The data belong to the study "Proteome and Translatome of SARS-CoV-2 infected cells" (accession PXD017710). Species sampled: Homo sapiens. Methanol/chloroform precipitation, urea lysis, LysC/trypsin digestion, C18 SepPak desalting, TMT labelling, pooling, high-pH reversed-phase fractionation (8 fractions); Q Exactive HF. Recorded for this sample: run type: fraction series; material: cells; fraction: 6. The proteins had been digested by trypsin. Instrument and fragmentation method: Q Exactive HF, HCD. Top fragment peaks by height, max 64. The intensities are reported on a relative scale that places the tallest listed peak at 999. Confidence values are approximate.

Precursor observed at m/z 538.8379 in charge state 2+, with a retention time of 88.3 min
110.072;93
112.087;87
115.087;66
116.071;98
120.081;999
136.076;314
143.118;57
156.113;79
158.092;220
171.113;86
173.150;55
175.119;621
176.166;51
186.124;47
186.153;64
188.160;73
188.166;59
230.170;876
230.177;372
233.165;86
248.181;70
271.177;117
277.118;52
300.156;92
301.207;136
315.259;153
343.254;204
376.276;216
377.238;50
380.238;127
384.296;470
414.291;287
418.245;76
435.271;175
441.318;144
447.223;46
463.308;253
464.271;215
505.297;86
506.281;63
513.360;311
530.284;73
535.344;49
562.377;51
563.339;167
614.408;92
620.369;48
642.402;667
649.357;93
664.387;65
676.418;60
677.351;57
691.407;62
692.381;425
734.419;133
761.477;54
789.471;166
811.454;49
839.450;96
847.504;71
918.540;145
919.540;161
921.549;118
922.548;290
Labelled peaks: 112.087 [imm(R-NH3)], 120.081 [imm(F)], 158.092 [y1-NH3], 175.119 [y1], 230.170 [intact tag], 271.177 [y2-NH3], 300.156 [int. AVE], 315.259 [a1], 343.254 [b1], 414.291 [b2], 418.245 [y3-NH3], 435.271 [y3], 447.223 [int. AVEF], 513.360 [b3], 614.408 [a4], 642.402 [b4], 734.419 [y6], 761.477 [a5], 789.471 [b5]
Peptide: [TMT6plex]-IAVEFLR [0.99]
Modified residues: a TMT 6/10/11-plex tag on the N-terminus; Elemental formula: C48[13C]4H86N11[15N]O12; Error: +1.8 ppm; Share of listed intensity explained: 49%; Protein's organism: Homo sapiens; Neutral mass: 1075.661 Da; Residues whose order the peaks leave open: none